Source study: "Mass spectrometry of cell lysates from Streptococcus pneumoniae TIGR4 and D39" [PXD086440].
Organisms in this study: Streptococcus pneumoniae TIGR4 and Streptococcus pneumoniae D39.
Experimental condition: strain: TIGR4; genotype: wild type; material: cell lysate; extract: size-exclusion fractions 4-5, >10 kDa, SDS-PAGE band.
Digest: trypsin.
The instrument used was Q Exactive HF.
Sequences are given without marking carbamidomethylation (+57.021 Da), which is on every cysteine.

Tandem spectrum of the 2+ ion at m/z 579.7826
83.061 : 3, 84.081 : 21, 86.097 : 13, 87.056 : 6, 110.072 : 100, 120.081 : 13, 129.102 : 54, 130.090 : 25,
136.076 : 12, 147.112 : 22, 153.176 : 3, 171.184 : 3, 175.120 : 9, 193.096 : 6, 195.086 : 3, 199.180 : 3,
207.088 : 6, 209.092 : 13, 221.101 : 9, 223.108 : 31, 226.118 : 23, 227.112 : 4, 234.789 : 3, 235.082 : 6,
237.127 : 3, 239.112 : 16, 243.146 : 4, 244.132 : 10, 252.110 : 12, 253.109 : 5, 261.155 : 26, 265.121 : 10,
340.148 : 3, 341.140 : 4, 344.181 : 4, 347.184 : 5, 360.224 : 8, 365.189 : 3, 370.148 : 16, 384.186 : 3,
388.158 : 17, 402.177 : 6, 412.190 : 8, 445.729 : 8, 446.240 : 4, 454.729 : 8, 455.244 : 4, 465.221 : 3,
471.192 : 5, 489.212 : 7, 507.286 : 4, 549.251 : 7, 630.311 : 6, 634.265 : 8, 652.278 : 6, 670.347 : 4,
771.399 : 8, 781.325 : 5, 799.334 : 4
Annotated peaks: 147.112 (y1 +K), 261.155 (y2 +N), 360.224 (y3 +V), 507.286 (y4 +F), 670.347 (y5 +Y), 771.399 (y6 +T), 454.729 (y7 2+ +H), 388.158 (b3 +SYH), 489.212 (b4 +T), 652.278 (b5 +Y), 799.334 (b6 +F), 129.102 (y1-H2O), 243.146 (y2-H2O), 244.132 (y2-NH3), 445.729 (y7-H2O 2+), 370.148 (b3-H2O), 471.192 (b4-H2O), 634.265 (b5-H2O), 781.325 (b6-H2O), 223.108 (a2), 221.101 (internal-HT-H2O), 239.112 (internal-HT), 402.177 (internal-YHT), 84.081 (Imm-K-NH3), 87.056 (Imm-N), 110.072 (Imm-H), 120.081 (Imm-F), 136.076 (Imm-Y)
First choice: SYHTYFVNK
Match probability: 0.99
Elemental formula: C55H75N13O15 | Explained intensity: 68% | Neutral mass: 1157.551 Da